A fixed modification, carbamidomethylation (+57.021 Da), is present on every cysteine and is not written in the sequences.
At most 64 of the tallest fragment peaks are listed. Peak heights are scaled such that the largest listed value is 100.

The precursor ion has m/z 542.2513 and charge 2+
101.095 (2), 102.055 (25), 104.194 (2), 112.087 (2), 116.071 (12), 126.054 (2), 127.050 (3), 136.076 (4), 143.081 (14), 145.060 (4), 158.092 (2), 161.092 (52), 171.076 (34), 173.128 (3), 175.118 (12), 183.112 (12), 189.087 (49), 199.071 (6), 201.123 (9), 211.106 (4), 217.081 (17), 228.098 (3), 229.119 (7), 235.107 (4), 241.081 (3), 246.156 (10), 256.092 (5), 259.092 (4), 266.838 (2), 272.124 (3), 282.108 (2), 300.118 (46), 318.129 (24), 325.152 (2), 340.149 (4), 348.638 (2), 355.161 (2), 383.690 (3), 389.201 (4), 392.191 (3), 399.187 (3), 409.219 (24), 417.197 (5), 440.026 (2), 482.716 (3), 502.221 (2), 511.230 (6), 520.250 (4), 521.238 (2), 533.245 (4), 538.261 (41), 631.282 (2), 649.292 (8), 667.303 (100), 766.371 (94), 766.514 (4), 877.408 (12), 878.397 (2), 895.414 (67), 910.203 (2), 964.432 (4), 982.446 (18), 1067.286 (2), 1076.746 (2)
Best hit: TSEVEEYAR
Estimated probability: 99%
PTMs: none | Calculated mass: 1082.4880 Da | Mass error: +0.0 ppm | Bond coverage: 8 of 8 | Order not shown by the fragments: none
Marked peaks: E immonium = 102.055, R-NH3 immonium = 112.087, Y immonium = 136.076, y1-NH3 = 158.092, a2 = 161.092, b2-H2O = 171.076, y1 = 175.118, b2 = 189.087, int(SE-H2O) = 199.071, int(EV-CO) = 201.123, int(EV-H2O) = 211.106, int(SE) = 217.081, int(EV) = 229.119, int(YA) = 235.107, int(EE-H2O) = 241.081, y2 = 246.156, int(EE) = 259.092, b3-H2O = 300.118, b3 = 318.129, y5-H2O 2+ = 325.152, y6 2+ = 383.690, a4 = 389.201, y3-NH3 = 392.191, b4-H2O = 399.187, y3 = 409.219, b4 = 417.197, y8-H2O 2+ = 482.716, y4-H2O = 520.250, y4-NH3 = 521.238, parent-H2O 2+ = 533.245, y4 = 538.261, y5-H2O = 649.292, y5 = 667.303, y6 = 766.371, y7-H2O = 877.408, y7 = 895.414, y8-H2O = 964.432, y8 = 982.446

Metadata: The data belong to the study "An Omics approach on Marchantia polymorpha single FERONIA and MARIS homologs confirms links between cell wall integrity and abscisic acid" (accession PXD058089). Biological source: Marchantia polymorpha. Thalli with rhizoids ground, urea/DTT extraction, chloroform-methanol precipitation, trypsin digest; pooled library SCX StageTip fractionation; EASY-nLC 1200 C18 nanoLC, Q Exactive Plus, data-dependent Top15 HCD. Recorded for this sample: run type: fraction series; material: thallus with rhizoids; pooled conditions: Tak-1, Tak-2, Mpfer-1, Mpmri-1; extract: strong cation exchange fractionation; fraction: SCX fraction 5. Proteins were digested with trypsin. How were the spectra acquired? On Q Exactive Plus, using HCD.